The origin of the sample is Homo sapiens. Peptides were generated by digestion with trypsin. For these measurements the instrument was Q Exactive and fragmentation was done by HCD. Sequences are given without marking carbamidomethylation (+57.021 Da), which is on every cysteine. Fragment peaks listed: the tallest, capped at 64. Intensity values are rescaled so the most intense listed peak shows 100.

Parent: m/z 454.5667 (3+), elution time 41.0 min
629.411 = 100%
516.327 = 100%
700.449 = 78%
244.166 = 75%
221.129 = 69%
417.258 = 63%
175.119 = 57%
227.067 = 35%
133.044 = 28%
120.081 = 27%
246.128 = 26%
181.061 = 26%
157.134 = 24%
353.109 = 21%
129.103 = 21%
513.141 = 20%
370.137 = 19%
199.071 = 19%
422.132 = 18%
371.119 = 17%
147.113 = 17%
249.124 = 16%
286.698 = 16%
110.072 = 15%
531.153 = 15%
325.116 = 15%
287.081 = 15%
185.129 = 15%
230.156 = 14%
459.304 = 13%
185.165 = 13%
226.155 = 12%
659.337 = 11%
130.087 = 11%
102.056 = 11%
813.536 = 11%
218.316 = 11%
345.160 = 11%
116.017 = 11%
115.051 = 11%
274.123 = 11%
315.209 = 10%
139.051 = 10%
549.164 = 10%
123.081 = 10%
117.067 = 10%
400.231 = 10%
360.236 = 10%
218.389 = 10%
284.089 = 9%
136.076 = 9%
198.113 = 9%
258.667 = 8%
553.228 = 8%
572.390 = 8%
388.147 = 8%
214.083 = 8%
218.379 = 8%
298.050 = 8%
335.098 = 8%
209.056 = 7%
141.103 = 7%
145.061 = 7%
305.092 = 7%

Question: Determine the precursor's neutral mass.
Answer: Neutral mass = 3 × (m/z − 1.00728) = 1360.678 Da.

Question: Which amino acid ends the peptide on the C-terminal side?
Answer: R (arginine).

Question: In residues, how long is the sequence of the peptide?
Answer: 11 residues.

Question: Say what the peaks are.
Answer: 629.41 (y4+), 516.33 (y3+), 700.45 (y5+), 417.26 (y2+), 175.12 (y1+), 227.07 (b2-H2O+), 133.04 (imm. C(cam)), 246.13 (internal CL-CO), 157.13 (internal LA-CO), 371.12 (b4-H2O+), 531.15 (b5-H2O+), 287.08 (internal GSC-H2O), 185.13 (internal LA), 102.06 (a1+), 813.54 (y6+), 345.16 (internal CLA), 274.12 (internal CL), 315.21 (y4++), 549.16 (b5+), 117.07 (internal GS-CO), 400.23 (y2-NH3+), 284.09 (b3-H2O+), 258.67 (y3++), 145.06 (internal GS), 305.09 (internal GSC)

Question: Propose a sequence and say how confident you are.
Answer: EDGSCLALVK(gg)R - 99%

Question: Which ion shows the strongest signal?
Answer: m/z 629.411: y4+, the last 4 residues (LVKR), charge 1+.

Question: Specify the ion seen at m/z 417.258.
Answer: That's y2+ at m/z 417.258, in other words the last 2 residues (KR), charge 1+.

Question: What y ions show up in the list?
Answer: y1, y2, y3, y4, y5 and y6.

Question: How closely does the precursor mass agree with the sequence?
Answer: Computed m/z 454.5662, giving +1.0 ppm error.